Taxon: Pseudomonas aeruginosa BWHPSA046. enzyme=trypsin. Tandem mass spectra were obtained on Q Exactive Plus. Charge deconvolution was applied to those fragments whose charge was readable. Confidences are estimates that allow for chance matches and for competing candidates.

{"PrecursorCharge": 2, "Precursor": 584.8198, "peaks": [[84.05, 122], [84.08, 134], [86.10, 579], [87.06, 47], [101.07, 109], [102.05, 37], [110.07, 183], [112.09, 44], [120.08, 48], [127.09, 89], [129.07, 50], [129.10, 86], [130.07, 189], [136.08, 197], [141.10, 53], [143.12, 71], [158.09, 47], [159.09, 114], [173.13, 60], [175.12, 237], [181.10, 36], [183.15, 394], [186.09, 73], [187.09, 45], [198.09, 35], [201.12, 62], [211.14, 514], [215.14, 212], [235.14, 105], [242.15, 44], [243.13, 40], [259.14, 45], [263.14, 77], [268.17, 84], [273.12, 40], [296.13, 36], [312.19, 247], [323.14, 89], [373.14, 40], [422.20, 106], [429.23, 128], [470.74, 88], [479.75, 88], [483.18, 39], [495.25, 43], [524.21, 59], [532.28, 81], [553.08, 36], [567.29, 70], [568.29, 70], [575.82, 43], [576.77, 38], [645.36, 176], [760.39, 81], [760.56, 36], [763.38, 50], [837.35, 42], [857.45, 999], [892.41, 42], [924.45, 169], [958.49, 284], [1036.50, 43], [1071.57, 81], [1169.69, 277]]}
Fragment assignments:
- 84.05: imm(Q-17)
- 86.10: imm(L/I)
- 101.07: imm(Q)
- 112.09: imm(R-17)
- 158.09: y(1)-17
- 175.12: y(1)
- 183.15: a(2)
- 211.14: b(2)
- 215.14: int. LT
- 312.19: b(3)
- 429.23: y(7)(2+)
- 470.74: y(8)-18(2+)
- 479.75: y(8)(2+)
- 532.28: y(4)
- 575.82: parent-18(2+)
- 645.36: y(5)
- 760.39: y(6)
- 857.45: y(7)
- 958.49: y(8)
- 1071.57: y(9)
Peptide candidates:
#1 PLTPDITQQR	99%
Chemical formula: C50H85N15O17
Matched intensity: 58%
Protein match: Nitrite reductase (nirS, P24474)
Protein positions: 87-96
Order taken from the database: T7-Q9